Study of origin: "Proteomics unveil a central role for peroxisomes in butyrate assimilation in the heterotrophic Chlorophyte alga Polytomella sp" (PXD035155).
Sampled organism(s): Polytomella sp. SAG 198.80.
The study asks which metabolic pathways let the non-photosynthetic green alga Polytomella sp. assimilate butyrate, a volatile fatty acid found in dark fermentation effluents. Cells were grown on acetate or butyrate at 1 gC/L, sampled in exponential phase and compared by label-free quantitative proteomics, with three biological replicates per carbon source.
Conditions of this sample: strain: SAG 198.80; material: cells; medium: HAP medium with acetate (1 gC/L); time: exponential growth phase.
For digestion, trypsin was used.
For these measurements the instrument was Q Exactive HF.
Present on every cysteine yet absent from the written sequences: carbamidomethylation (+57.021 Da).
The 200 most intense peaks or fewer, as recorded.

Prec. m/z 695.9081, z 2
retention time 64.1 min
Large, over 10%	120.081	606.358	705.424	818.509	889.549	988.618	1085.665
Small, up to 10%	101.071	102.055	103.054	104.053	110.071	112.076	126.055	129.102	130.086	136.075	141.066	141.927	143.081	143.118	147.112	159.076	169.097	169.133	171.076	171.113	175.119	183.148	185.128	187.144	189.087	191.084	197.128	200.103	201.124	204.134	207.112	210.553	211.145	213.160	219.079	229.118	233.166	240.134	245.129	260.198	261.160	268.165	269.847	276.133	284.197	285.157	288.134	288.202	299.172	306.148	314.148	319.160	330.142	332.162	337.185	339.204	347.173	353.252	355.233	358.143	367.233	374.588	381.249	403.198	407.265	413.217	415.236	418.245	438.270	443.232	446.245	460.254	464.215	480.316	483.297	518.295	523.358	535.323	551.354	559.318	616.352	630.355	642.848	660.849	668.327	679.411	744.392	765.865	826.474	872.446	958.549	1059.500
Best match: ASFPVAIVAQFLK (secure)
Modified residues: none | Calculated monoisotopic mass: 1389.8020 Da | Mass error: -0.3 ppm | Cleavages seen: 11 of 12
Identified fragments:
101.071 Q immonium
120.081 F immonium
129.102 y1-H2O
130.086 y1-NH3
141.066 b2-H2O
143.118 internal VA-CO
147.112 y1
159.076 b2
169.133 internal PV-CO
171.113 internal VA
185.128 internal AI
197.128 internal PV
200.103 internal AQ
213.160 internal IV
233.166 internal FL-CO
245.129 internal FP
260.198 y2
261.160 internal FL
268.165 internal PVA
276.133 internal QF
284.197 internal VAI
288.134 b3-H2O
299.172 internal VAQ
306.148 b3
314.148 internal SFP-H2O
332.162 internal SFP
347.173 internal AQF
355.233 internal AIVA
381.249 internal PVAI
403.198 b4
407.265 y3
415.236 internal FPVA
460.254 internal AQFL
480.316 internal PVAIV
518.295 y4-NH3
535.323 y4
551.354 internal PVAIVA
606.358 y5
705.424 y6
818.509 y7
889.549 y8
988.618 y9
1085.665 y10